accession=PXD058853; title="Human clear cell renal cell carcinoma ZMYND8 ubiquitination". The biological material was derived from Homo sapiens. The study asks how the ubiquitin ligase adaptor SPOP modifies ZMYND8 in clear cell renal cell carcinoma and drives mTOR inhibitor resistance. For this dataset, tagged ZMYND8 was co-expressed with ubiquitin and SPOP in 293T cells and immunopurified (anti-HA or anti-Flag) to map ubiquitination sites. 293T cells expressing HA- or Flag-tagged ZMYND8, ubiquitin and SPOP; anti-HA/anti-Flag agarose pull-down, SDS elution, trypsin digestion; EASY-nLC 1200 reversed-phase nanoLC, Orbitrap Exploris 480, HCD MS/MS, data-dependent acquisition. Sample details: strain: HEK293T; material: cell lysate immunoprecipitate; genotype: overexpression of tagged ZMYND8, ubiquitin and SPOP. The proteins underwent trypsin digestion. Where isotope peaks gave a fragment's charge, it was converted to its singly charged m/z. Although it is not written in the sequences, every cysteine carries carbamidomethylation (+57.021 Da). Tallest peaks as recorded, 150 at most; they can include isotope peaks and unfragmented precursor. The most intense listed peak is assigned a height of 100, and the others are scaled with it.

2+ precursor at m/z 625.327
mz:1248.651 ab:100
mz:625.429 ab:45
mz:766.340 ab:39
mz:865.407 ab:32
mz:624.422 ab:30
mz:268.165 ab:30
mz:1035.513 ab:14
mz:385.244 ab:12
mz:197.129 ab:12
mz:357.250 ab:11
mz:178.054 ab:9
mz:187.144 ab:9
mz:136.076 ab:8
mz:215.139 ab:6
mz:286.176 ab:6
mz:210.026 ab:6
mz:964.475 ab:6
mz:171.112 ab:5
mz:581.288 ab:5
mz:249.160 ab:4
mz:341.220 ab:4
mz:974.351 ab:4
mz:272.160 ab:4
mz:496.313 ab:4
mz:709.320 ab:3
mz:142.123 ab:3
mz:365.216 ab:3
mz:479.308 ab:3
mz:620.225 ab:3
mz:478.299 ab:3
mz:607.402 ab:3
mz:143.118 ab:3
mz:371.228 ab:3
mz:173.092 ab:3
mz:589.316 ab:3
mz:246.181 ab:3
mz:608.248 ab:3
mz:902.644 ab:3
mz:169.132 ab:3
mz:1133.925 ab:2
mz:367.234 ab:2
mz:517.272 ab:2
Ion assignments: 143.118 internal AV-CO, 171.112 internal AV, 173.092 internal TA, 187.144 a2, 197.129 b2-H2O, 215.139 b2, 246.181 y2, 268.165 b3-H2O, 272.160 internal TAV, 286.176 b3, 357.250 a4, 367.234 b4-H2O, 371.228 internal TAVV, 385.244 b4, 709.320 y6, 766.340 y7, 865.407 y8, 964.475 y9, 1035.513 y10
Top candidate: LTAVVGSTCDVK - 99%
Molecular formula: C52H92N14O19S; Monoisotopic mass: 1248.6384 Da; Explained intensity: 44%; Backbone bonds with an ion: 6 of 11; Taxon: Homo sapiens; Neutral mass: 1248.639 Da; Specificity: one end was not made by the enzyme